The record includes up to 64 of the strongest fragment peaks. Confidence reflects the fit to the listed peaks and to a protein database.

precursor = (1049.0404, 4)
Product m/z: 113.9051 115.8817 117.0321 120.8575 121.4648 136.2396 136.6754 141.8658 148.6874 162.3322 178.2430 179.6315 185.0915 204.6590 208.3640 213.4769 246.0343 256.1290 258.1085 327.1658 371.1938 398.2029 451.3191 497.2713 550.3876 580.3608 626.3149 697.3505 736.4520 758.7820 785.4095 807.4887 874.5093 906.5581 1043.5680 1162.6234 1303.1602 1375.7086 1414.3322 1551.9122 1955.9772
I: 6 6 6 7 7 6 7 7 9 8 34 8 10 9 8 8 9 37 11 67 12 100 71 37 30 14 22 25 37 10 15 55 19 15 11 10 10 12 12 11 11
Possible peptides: {"[+42.0106]-AAAAAVEAAAPM[+15.9949]GALWGLVHDFVVGQQEGPADQVAADVK[+304.2071]": "90%"}
Mods: acetylation on the N-terminus, oxidation on M12 and a TMTpro tag on K39 | Elemental formula: C180[13C]7H291N47[15N]2O58S | Monoisotopic mass: 4192.1224 Da | Backbone bonds with an ion: 12 of 38 | Protein match: MMS19 nucleotide excision repair protein homolog (MMS19, Q96T76) | Residues: 2-40 | Measured neutral mass: 4192.132 Da | Order not shown by the fragments: A1-A2, A9-Q33, A36-D37
Marked peaks:
398.2029: b5
451.3191: y1
327.1658: b4
807.4887: y5
736.4520: y4
256.1290: b3
497.2713: b6
550.3876: y2
697.3505: b8
626.3149: b7
906.5581: y6
371.1938: int AAVE
258.1085: int QE
185.0915: b2

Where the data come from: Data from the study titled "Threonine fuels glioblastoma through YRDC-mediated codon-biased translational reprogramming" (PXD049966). organism=Homo sapiens. Enzyme: trypsin. The instrument in this experiment was Orbitrap Fusion Lumos; ions were fragmented by HCD.